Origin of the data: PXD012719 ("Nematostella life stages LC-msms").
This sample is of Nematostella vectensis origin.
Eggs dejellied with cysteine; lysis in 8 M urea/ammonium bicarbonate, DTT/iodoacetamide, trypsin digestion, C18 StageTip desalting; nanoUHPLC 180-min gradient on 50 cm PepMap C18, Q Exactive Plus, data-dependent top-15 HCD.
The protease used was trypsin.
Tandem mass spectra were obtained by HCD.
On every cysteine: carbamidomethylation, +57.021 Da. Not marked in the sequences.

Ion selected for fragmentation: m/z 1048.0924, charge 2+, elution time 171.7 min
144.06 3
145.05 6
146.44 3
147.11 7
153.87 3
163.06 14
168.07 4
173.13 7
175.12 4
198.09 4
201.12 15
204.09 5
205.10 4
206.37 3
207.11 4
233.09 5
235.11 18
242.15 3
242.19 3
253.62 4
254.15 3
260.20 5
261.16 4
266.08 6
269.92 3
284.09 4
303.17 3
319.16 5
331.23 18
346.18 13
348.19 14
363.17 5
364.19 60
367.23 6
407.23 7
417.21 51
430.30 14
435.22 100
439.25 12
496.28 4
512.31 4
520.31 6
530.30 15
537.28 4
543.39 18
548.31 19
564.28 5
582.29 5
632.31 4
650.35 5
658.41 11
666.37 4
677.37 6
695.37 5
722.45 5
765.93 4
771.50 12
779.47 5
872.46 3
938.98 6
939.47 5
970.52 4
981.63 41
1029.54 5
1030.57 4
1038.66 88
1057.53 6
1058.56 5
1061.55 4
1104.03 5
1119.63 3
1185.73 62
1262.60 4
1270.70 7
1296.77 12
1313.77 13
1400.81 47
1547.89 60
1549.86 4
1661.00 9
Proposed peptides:
1) SLYAIFSQFGPILDIVALK (prob. 0.99)
PTMs: none; Elemental formula: C102H159N21O26; Precursor error: -3.0 ppm; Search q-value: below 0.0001; Protein match: RRM domain-containing protein (NEMVEDRAFT_v1g85286, A7RKX3); Protein's organism: Nematostella vectensis; Observed mass: 2094.170 Da; Order not shown by the fragments: S1-L2, P11-I12
Peaks accounted for: 147.11 y1 | 173.13 a2 | 201.12 b2 | 207.11 internal YA-CO | 235.11 internal YA | 242.19 y2-H2O | 260.20 y2 | 261.16 internal IF | 331.23 y3 | 346.18 b3-H2O | 348.19 internal LYA | 363.17 internal FSQ | 364.19 b3 | 407.23 a4 | 417.21 b4-H2O | 430.30 y4 | 435.22 b4 | 439.25 internal PILD | 520.31 a5 | 530.30 b5-H2O | 543.39 y5 | 548.31 b5 | 658.41 y6 | 677.37 b6-H2O | 695.37 b6 | 765.93 y14-NH3²⁺ | 771.50 y7 | 981.63 y9 | 1029.54 a9 | 1038.66 y10 | 1057.53 b9 | 1185.73 y11 | 1313.77 y12 | 1400.81 y13 | 1547.89 y14